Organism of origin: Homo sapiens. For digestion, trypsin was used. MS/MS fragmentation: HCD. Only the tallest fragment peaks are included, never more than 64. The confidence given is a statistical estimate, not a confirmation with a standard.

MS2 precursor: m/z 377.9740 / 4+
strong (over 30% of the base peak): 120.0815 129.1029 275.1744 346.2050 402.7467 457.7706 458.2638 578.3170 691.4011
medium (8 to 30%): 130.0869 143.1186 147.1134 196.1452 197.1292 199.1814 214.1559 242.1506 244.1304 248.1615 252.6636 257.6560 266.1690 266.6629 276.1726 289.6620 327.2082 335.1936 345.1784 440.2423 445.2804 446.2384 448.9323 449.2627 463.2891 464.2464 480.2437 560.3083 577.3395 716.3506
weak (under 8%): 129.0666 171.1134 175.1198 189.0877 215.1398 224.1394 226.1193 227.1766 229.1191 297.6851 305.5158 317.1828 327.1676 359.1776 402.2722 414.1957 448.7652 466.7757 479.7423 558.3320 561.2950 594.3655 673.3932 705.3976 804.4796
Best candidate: FKTSLQILDKSTK
How sure: very strong
Chemical formula: C68H117N17O21
Theoretical neutral mass: 1507.8610 Da
Mass error: +3.9 ppm
Explained intensity: 66%
Bonds covered: 9 of 12
Protein: Ribitol-5-phosphate xylosyltransferase 1 (RXYLT1, Q9Y2B1)
Residues: 81-93
Precursor neutral mass: 1507.867 Da
Peak annotations: 458.2638: y8-NH3++ | 578.3170: y5 | 120.0815: immonium F | 691.4011: y6 | 129.1029: y1-H2O | 346.2050: y6++ | 457.7706: b8-NH3++ | 402.7467: y7++ | 463.2891: y4 | 335.1936: y3 | 199.1814: internal IL-CO | 147.1134: y1 | 276.1726: b2 | 446.2384: b4-H2O | 130.0869: y1-NH3 | 560.3083: b5-NH3 | 577.3395: b5 | 214.1559: internal LQ-CO | 244.1304: internal DK | 445.2804: y4-H2O | 248.1615: y2 | 289.6620: y5++ | 242.1506: internal LQ | 466.7757: y8++ | 705.3976: b6 | 673.3932: y6-H2O | 804.4796: y7 | 227.1766: internal IL | 317.1828: y3-H2O | 561.2950: y5-NH3 | 229.1191: internal LD | 189.0877: internal TS